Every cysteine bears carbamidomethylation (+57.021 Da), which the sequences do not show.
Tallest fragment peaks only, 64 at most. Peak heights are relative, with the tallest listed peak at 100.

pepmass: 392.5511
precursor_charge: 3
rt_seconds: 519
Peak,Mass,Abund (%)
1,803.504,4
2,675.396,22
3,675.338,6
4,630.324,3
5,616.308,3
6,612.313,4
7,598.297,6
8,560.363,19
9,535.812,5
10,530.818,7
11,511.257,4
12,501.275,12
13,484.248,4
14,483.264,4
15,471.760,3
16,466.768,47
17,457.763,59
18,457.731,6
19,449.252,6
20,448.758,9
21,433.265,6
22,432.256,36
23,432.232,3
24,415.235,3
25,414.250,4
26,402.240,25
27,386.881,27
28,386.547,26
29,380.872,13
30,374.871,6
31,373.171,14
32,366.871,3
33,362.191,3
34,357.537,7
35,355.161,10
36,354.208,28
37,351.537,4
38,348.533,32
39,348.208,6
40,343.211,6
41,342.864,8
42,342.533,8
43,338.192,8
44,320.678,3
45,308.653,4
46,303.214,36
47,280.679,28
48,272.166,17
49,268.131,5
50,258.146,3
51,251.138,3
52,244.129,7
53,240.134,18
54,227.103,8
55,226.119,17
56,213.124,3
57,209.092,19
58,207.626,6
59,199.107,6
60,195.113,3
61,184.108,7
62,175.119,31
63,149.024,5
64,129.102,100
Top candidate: DKEKDKEKR
Probability correct: 0.99
PTMs: none
Calculated mass: 1174.6306 Da
Matched intensity: 42%
Bonds covered: 8 of 8
Protein: Spectrin beta chain, non-erythrocytic 1 (SPTBN1, Q01082)
Residues: 2348-2356
Species: Homo sapiens
Order not shown by the fragments: none
Ion assignments: 175.119 y1; 207.626 y3-H2O 2+; 226.119 b2-H2O; 227.103 b2-NH3; 240.134 KE-H2O internal; 244.129 b2; 251.138 b4 2+; 258.146 KE internal; 272.166 y4-NH3 2+; 280.679 y4 2+; 303.214 y2; 308.653 b5 2+; 338.192 y5 2+; 354.208 y8 3+; 355.161 b3-H2O; 373.171 b3; 386.547 p-H2O 3+; 386.881 p-H2O 3+ isotope; 402.240 y6 2+; 414.250 y3-H2O; 415.235 y3-NH3; 432.256 y3

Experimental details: The sample comes from Homo sapiens. Experimental condition: clinical group: histologically normal; time: adult; material: frontal cortex; extract: basic reversed-phase peptide fractionation; method: basic reversed-phase fractionation, LTQ Orbitrap Elite; fraction: 23. The enzyme used for digestion was trypsin. Fragmented using HCD.